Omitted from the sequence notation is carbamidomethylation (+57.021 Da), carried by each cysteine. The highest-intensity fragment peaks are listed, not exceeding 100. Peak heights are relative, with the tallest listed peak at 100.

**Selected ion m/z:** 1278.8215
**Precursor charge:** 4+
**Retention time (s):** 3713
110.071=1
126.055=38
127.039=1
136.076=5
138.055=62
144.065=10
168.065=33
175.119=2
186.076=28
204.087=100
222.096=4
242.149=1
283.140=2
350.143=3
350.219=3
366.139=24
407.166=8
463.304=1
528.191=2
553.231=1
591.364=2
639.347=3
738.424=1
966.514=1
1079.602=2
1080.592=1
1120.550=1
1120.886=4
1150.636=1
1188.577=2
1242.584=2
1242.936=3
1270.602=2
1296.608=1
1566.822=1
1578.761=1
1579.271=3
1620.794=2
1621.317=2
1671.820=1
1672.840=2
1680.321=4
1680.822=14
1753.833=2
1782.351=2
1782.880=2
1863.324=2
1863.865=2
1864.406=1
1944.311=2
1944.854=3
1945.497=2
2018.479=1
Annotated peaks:
  175.119 y1 +R
  639.347 y5
  350.219 b3 +VIH
  463.304 b4 +L
  591.364 b5 +Q
  738.424 b6 +F
  966.514 b8 +NN
  1079.602 b9 +I
  1150.636 b10 +A
  1566.822 b14
  138.055 HexNAc fragment
  144.065 HexNAc fragment
  168.065 HexNAc-2H2O
  186.076 HexNAc-H2O
  204.087 HexNAc
  366.139 HexHexNAc
  528.191 Hex2HexNAc
  1120.550 Y1^3+
  1578.761 Y0^2+
  1680.321 Y1^2+
  242.149 internal-LQ
  110.071 immonium H
  136.076 immonium Y
  1120.886 Y1^3+ isotope
  1579.271 Y0^2+ isotope
  1680.822 Y1^2+ isotope
Best match: VIHLQFNNIASITDDTFCKANDTSYIR with an N-glycan of about 1956 Da, composition not settled, probable, 90%

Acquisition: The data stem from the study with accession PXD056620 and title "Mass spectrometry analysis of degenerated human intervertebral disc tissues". Organism: Homo sapiens. Recorded for this sample: material: intervertebral disc; clinical group: degenerative disc disease. Protease for the digest: trypsin. MS2 spectra: HCD, acquired on Q Exactive HF.